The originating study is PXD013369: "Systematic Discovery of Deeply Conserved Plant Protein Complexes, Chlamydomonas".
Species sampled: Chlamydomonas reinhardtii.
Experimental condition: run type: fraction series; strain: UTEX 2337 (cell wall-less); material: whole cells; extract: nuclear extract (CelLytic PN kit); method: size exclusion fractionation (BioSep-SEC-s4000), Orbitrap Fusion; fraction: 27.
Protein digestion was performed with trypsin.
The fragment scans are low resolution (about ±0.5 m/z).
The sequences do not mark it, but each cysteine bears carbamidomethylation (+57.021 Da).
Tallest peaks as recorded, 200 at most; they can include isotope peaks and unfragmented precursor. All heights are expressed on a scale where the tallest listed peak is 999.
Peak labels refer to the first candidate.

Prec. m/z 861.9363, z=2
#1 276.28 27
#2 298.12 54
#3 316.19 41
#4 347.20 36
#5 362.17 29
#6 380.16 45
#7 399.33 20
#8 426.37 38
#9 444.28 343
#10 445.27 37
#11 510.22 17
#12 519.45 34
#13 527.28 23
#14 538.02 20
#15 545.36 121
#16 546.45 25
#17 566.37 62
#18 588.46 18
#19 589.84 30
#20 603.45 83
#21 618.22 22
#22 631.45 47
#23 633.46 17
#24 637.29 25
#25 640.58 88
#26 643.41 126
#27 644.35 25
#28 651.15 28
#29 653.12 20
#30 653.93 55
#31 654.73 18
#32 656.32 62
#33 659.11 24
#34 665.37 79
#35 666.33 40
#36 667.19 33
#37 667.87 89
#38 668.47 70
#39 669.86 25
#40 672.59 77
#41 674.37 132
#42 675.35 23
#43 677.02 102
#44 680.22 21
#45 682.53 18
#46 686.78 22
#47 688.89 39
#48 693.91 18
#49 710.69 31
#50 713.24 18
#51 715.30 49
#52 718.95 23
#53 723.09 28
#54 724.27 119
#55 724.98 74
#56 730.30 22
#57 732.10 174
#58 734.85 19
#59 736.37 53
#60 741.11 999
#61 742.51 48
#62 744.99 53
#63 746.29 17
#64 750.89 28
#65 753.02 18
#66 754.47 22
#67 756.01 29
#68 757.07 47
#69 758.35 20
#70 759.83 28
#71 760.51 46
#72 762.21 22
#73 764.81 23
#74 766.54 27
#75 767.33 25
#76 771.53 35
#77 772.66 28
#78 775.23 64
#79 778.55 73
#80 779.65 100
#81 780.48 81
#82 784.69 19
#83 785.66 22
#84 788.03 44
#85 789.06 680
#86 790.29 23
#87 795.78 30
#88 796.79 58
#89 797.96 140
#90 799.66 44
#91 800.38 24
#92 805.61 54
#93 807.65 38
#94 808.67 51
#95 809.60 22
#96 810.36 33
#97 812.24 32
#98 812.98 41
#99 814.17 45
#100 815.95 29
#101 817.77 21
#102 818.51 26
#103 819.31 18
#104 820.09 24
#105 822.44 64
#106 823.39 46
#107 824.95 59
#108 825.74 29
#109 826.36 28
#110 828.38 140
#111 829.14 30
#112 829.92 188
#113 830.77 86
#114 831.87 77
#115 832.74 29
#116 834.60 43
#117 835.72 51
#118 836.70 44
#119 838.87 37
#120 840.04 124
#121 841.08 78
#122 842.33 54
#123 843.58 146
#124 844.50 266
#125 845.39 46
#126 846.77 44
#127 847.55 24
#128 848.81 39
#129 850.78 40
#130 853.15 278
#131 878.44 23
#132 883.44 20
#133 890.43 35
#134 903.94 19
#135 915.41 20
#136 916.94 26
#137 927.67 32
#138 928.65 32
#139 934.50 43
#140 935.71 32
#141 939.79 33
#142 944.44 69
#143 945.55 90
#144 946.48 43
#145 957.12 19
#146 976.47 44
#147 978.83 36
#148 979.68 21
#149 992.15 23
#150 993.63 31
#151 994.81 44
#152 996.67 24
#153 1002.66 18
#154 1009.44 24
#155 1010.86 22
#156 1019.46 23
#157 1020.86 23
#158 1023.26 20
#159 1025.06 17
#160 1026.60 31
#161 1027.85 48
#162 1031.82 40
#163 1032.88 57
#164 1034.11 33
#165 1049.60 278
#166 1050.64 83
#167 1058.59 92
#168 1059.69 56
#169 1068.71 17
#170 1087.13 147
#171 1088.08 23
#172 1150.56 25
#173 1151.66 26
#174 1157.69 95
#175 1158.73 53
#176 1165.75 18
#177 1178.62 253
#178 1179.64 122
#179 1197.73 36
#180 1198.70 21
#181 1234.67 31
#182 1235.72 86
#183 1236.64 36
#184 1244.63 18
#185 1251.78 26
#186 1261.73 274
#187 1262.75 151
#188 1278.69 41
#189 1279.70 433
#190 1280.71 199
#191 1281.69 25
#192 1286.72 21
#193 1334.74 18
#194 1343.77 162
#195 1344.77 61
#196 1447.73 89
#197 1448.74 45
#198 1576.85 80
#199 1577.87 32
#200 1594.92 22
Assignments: 276.28: y2 | 347.20: y3 | 444.28: y4 | 545.36: y5 | 674.37: y6 | 945.55: y8 | 1058.59: y9 | 1157.69: y10 | 1286.72: y11 | 1343.77: y12 | 741.11: y13(2+) | 380.16: b3 | 566.37: b5 | 665.37: b6 | 778.55: b7 | 934.50: b8 | 1049.60: b9 | 1178.62: b10 | 1279.70: b11 | 640.58: b11(2+) | 1447.73: b13 | 1576.85: b14 | 789.06: b14(2+) | 527.28: y5-H2O | 656.32: y6-H2O | 732.10: y13-H2O(2+) | 760.51: b7-H2O | 1261.73: b11-H2O | 853.15: precursor-H2O(2+) | 445.27: y4 13C | 546.45: y5 13C | 666.33: b6 13C | 675.35: y6 13C | 946.48: y8 13C | 1050.64: b9 13C | 1059.69: y9 13C | 1158.73: y10 13C | 1179.64: b10 13C | 1262.75: b11-H2O 13C | 1280.71: b11 13C | 1344.77: y12 13C | 1448.74: b13 13C | 1577.87: b14 13C
First choice: LEHGEVIRDETPAEK - confident, 99%
Share of listed intensity explained: 48%
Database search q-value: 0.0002
Organism: Chlamydomonas reinhardtii